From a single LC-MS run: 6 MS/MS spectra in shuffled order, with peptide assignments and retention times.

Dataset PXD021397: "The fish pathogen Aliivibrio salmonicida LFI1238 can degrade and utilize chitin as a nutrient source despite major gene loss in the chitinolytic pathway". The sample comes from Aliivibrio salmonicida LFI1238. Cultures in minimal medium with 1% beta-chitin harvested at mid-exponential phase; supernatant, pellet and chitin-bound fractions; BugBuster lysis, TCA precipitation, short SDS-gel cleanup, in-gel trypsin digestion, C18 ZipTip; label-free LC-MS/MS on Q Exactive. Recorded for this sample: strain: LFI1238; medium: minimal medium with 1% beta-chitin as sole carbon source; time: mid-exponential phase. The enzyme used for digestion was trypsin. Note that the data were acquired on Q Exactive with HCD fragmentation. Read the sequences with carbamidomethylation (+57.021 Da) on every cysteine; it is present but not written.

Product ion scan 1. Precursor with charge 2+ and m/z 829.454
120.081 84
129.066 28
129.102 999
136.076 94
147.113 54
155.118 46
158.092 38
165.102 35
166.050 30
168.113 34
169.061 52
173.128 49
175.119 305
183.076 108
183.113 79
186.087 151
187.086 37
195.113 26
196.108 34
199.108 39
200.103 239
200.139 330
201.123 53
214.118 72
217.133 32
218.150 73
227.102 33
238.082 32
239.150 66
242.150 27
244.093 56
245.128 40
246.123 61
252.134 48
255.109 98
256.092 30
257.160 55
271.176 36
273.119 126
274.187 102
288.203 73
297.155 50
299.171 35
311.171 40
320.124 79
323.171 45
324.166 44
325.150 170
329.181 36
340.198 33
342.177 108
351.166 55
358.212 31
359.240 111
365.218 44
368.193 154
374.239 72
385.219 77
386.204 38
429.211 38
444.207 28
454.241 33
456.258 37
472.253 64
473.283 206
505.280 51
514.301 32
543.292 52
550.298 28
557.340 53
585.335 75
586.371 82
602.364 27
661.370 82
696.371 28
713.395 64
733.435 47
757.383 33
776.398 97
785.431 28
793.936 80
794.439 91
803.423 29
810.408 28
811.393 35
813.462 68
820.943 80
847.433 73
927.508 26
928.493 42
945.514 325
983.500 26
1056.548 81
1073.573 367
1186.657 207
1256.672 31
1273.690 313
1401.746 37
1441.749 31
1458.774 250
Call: AKGQSLQDPFLNALR (confidence 99%)
Ion assignments: Imm-F = 120.081 | y1-NH3 = 158.092 | SL-CO internal = 173.128 | y1 = 175.119 | b2-NH3 = 183.113 | GQ internal = 186.087 | b2 = 200.139 | SL internal = 201.123 | PF-CO internal = 217.133 | b3-H2O = 239.150 | LQ internal = 242.150 | QD internal = 244.093 | PF internal = 245.128 | GQS-H2O internal = 255.109 | b3 = 257.160 | y2-NH3 = 271.176 | GQS internal = 273.119 | y2 = 288.203 | LNA internal = 299.171 | QSL-H2O internal = 311.171 | QSL internal = 329.181 | PFL internal = 358.212 | y3 = 359.240 | b4-NH3 = 368.193 | b4 = 385.219 | GQSL internal = 386.204 | SLQD internal = 444.207 | b5-H2O = 454.241 | y4-NH3 = 456.258 | b5 = 472.253 | y4 = 473.283 | PFLNA internal = 543.292 | a6 = 557.340 | b6 = 585.335 | y5 = 586.371 | b7-NH3 = 696.371 | b7 = 713.395 | y6 = 733.435 | y14++ = 793.936 | y14++ isotope = 794.439 | b8-H2O = 810.408 | b8-NH3 = 811.393 | y7-NH3 = 813.462 | precursor-NH3++ = 820.943 | y8-H2O = 927.508 | y8-NH3 = 928.493 | y8 = 945.514 | y9-NH3 = 1056.548 | y9 = 1073.573 | y10 = 1186.657 | y11-NH3 = 1256.672 | y11 = 1273.690 | y12 = 1401.746 | y13-NH3 = 1441.749 | y13 = 1458.774
Recorded at 33.1 min

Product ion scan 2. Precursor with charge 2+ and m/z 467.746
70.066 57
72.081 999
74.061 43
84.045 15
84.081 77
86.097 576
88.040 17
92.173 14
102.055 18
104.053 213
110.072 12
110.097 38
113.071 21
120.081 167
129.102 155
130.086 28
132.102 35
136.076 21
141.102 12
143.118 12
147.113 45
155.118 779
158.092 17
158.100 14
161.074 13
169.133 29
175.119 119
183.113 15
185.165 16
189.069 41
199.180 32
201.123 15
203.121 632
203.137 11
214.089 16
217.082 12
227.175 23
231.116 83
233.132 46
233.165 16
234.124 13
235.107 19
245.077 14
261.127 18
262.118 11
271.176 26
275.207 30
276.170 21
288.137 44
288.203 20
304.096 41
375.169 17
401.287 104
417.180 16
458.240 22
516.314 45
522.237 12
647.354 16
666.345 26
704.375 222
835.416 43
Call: VMGMDLLR (confidence 99%)
Ion assignments: Imm-V = 72.081 | Imm-L/I = 86.097 | Imm-D = 88.040 | Imm-M = 104.053 | y1-NH3 = 158.092 | MG-CO internal = 161.074 | y1 = 175.119 | MG internal = 189.069 | LL-CO internal = 199.180 | a2 = 203.121 | LL internal = 227.175 | b2 = 231.116 | y2-NH3 = 271.176 | b3 = 288.137 | y2 = 288.203 | GMD internal = 304.096 | y3 = 401.287 | GMDL internal = 417.180 | y4 = 516.314 | y5 = 647.354 | y6 = 704.375 | y7 = 835.416
Recorded at 37.3 min

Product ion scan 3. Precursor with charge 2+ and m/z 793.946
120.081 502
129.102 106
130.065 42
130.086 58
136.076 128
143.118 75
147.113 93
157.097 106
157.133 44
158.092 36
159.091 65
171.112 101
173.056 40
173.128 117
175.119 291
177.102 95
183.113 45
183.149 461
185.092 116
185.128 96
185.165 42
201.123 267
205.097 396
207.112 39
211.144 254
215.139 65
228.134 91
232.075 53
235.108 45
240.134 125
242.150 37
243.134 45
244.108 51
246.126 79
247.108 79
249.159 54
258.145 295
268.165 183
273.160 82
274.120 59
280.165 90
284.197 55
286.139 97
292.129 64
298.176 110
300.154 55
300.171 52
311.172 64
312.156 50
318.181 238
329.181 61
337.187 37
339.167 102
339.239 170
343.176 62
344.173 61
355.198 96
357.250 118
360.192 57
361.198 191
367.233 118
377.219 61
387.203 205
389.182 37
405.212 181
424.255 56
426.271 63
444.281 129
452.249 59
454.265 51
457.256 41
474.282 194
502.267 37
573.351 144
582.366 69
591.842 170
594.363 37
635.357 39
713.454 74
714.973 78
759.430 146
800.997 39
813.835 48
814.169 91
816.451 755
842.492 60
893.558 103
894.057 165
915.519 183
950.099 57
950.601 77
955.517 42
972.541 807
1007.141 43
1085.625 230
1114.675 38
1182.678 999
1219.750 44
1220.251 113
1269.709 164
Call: FGLSPLGVGWVIWR (confidence 99%)
Ion assignments: Imm-F = 120.081 | GV-CO internal = 129.102 | GL-CO internal = 143.118 | GV internal = 157.097 | y1-NH3 = 158.092 | Imm-W = 159.091 | GL internal = 171.112 | LS-CO internal = 173.128 | y1 = 175.119 | a2 = 177.102 | LS-H2O internal = 183.113 | PL-CO internal = 183.149 | SP internal = 185.092 | LS internal = 201.123 | b2 = 205.097 | PL internal = 211.144 | GLS-H2O internal = 240.134 | GW internal = 244.108 | GLS internal = 258.145 | PLG internal = 268.165 | LSP-H2O internal = 280.165 | LSP internal = 298.176 | b3-H2O = 300.171 | b3 = 318.181 | VGW internal = 343.176 | y2-NH3 = 344.173 | GLSP internal = 355.198 | y2 = 361.198 | PLGV internal = 367.233 | a4 = 377.219 | b4-H2O = 387.203 | b4 = 405.212 | PLGVG internal = 424.255 | y3-NH3 = 457.256 | y3 = 474.282 | b5 = 502.267 | y4 = 573.351 | y10++ = 591.842 | y11++ = 635.357 | y5 = 759.430 | y6 = 816.451 | y7 = 915.519 | y8-NH3 = 955.517 | y8 = 972.541 | y9 = 1085.625 | y10 = 1182.678 | y11 = 1269.709
Recorded at 66.3 min

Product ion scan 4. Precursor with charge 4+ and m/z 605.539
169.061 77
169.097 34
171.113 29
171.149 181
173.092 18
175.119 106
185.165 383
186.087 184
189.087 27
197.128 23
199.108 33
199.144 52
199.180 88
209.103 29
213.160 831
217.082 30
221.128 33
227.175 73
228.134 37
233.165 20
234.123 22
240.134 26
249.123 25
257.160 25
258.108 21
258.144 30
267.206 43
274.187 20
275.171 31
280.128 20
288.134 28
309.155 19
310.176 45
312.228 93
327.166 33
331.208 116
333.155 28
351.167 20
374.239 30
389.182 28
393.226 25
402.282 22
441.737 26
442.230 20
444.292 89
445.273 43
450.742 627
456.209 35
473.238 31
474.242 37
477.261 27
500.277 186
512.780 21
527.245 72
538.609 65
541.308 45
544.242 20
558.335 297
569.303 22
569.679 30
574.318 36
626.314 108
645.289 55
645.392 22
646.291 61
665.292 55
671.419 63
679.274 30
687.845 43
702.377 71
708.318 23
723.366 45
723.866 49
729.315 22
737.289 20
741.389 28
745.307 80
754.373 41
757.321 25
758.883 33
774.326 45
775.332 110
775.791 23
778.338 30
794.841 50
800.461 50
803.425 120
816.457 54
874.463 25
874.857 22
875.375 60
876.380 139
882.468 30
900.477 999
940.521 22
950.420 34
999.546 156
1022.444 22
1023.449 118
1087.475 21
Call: VVDDNHNYKNDTGM(+15.99)ELNLGVR (confidence 99%)
Ion assignments: a2 = 171.149 | y1 = 175.119 | b2 = 199.144 | y2-NH3 = 257.160 | y2 = 274.187 | y3 = 331.208 | y4 = 444.292 | y18++++ = 527.245 | y5-NH3 = 541.308 | y5 = 558.335 | y6 = 671.419 | b12++ = 708.318 | y7 = 800.461 | b15++ = 874.857 | y9-CH4SO = 940.521
Another precursor seems to contribute: VLVPTQEAVQK, charge 2, m/z 606.35; its peaks: b2 = 213.160 | y2 = 275.171 | b3 = 312.228 | y3 = 374.239 | y4 = 445.273 | y5 = 574.318 | y6 = 702.377 | y7 = 803.425 | y8 = 900.477 | y9 = 999.546
Recorded at 20.4 min

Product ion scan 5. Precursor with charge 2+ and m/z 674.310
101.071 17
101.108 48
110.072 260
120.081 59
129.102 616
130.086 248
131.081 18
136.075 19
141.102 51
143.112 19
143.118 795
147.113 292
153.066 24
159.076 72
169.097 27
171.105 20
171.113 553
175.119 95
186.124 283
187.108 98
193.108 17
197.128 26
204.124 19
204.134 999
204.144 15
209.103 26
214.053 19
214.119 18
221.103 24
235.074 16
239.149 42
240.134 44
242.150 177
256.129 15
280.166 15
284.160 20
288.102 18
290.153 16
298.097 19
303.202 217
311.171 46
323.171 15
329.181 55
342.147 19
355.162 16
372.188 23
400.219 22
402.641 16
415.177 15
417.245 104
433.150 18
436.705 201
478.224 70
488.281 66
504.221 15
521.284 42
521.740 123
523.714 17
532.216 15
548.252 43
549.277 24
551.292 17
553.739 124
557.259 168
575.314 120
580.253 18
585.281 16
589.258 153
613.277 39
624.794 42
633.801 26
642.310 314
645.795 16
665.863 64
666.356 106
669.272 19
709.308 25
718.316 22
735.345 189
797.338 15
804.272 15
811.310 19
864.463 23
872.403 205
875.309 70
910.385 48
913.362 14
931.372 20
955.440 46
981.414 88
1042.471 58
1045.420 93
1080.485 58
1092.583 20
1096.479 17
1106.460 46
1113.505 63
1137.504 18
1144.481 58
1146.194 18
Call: GIASM(+15.99)HCSANVGK (confidence 99%)
Ion assignments: Imm-K = 101.108 | Imm-H = 110.072 | y1-H2O = 129.102 | y1-NH3 = 130.086 | AS-CO internal = 131.081 | a2 = 143.118 | y1 = 147.113 | AS internal = 159.076 | b2 = 171.113 | y2-H2O = 186.124 | y2-NH3 = 187.108 | y2 = 204.134 | NV internal = 214.119 | SM(+15.99) internal = 235.074 | b3 = 242.150 | HC internal = 298.097 | y3 = 303.202 | b4-H2O = 311.171 | b4 = 329.181 | SANV internal = 372.188 | y4-NH3 = 400.219 | y4 = 417.245 | CSAN internal = 433.150 | y8++ = 436.705 | y5 = 488.281 | y10-CH4SO++ = 521.740 | b6-CH4SO = 549.277 | y10++ = 553.739 | y11-CH4SO++ = 557.259 | y6 = 575.314 | y11-H2O++ = 580.253 | a6 = 585.281 | y11++ = 589.258 | b6 = 613.277 | precursor-CH4SO++ = 642.310 | y12++ = 645.795 | b7-CH4SO = 709.308 | y7-NH3 = 718.316 | y7 = 735.345 | y8 = 872.403 | b9-H2O = 913.362 | b9 = 931.372 | y9-CH4SO = 955.440 | b10-CH4SO = 981.414 | y10-CH4SO = 1042.471 | b10 = 1045.420 | b11-CH4SO = 1080.485 | y10 = 1106.460 | y11-CH4SO = 1113.505 | b12-CH4SO = 1137.504 | b11 = 1144.481
Recorded at 12.7 min

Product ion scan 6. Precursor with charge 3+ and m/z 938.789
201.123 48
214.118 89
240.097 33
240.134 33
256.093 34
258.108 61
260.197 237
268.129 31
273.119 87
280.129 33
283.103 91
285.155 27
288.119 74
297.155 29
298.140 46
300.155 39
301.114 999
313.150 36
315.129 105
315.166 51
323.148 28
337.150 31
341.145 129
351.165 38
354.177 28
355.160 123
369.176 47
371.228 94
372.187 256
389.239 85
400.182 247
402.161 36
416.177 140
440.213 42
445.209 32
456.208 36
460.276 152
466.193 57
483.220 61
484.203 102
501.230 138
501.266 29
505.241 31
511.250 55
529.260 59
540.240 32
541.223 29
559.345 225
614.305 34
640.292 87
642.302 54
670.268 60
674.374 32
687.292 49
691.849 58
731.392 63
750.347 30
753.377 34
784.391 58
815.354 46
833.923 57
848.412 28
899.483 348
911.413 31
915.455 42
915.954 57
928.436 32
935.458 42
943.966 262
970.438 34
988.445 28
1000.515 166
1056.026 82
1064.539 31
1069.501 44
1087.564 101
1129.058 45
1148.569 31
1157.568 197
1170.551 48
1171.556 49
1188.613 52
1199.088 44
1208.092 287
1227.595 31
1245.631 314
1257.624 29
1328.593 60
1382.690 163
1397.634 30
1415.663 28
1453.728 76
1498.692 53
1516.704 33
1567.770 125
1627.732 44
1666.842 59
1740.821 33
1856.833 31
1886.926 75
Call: DANVTGEQIGYVNAHGTSTPAGDVAEIK (confidence 99%)
Ion assignments: VT internal = 201.123 | NV internal = 214.118 | EQ-H2O internal = 240.097 | EQ internal = 258.108 | y2 = 260.197 | a3 = 273.119 | b3-H2O = 283.103 | ANV internal = 285.155 | TGE internal = 288.119 | NVT-H2O internal = 297.155 | VAE internal = 300.155 | b3 = 301.114 | GEQ internal = 315.129 | NVT internal = 315.166 | NAH internal = 323.148 | PAGD internal = 341.145 | y3-H2O = 371.228 | a4 = 372.187 | y3 = 389.239 | b4 = 400.182 | TGEQ internal = 416.177 | PAGDV internal = 440.213 | y4 = 460.276 | b5-H2O = 483.220 | b5-NH3 = 484.203 | b5 = 501.230 | PAGDVA internal = 511.250 | b6-H2O = 540.240 | b6-NH3 = 541.223 | y5 = 559.345 | b7-NH3 = 670.268 | y6 = 674.374 | b7 = 687.292 | y14++ = 691.849 | y7 = 731.392 | y16++ = 784.391 | b8 = 815.354 | y17++ = 833.923 | y9 = 899.483 | b9-NH3 = 911.413 | y18++ = 915.455 | y18++ isotope = 915.954 | b9 = 928.436 | y19-NH3++ = 935.458 | y19++ = 943.966 | y21-NH3++ = 1056.026 | y21++ = 1064.539 | y11 = 1087.564 | y22++ = 1129.058 | y23-H2O++ = 1148.569 | y23++ = 1157.568 | y12 = 1188.613 | y24-H2O++ = 1199.088 | y24++ = 1208.092 | y13 = 1245.631 | y25++ = 1257.624 | y14 = 1382.690 | y15 = 1453.728 | y16 = 1567.770 | y17 = 1666.842 | y19 = 1886.926
Recorded at 31.9 min